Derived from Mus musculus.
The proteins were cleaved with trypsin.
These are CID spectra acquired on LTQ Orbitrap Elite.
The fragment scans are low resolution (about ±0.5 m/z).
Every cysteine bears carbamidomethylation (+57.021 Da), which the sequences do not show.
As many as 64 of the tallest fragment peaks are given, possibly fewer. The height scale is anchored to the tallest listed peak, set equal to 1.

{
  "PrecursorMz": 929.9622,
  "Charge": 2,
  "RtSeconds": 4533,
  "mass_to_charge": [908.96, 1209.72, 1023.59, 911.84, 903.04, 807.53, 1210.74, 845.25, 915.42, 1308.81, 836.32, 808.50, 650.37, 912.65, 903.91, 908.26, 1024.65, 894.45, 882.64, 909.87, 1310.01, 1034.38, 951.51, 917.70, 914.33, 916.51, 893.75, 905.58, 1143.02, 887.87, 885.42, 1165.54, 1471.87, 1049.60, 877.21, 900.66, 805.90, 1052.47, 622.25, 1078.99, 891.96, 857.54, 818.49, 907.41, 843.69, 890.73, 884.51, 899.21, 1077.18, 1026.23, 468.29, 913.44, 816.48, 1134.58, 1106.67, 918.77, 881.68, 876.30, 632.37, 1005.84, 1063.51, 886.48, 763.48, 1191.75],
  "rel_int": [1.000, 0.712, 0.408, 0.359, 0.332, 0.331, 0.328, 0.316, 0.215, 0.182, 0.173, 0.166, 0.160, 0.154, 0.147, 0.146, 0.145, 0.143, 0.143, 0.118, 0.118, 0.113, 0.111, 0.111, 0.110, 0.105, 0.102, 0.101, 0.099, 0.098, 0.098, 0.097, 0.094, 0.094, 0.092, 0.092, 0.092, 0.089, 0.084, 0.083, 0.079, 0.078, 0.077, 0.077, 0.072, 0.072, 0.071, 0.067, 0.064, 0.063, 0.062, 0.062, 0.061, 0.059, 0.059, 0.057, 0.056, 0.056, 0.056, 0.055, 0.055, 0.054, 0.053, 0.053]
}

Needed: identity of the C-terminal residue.
Lysine, symbol K.

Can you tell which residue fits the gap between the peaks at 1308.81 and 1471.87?
Peak-to-peak difference 163.06; matches tyrosine (Y), residue mass 163.06.

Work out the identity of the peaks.
468.29 -> y(4), 807.53 -> y(7), 1023.59 -> y(9), 1209.72 -> y(10), 1308.81 -> y(11), 1471.87 -> y(12), 816.48 -> y(13)++, 845.25 -> y(14)++, 650.37 -> b(6), 836.32 -> b(7), 951.51 -> b(8), 1052.47 -> b(9), 1191.75 -> y(10)-H2O, 632.37 -> b(6)-H2O, 818.49 -> b(7)-H2O, 808.50 -> y(7) isotope, 1024.65 -> y(9) isotope, 1210.74 -> y(10) isotope, 1310.01 -> y(11) isotope

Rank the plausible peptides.
GIGCYVWDTPEILHAK
Posterior probability: 0.99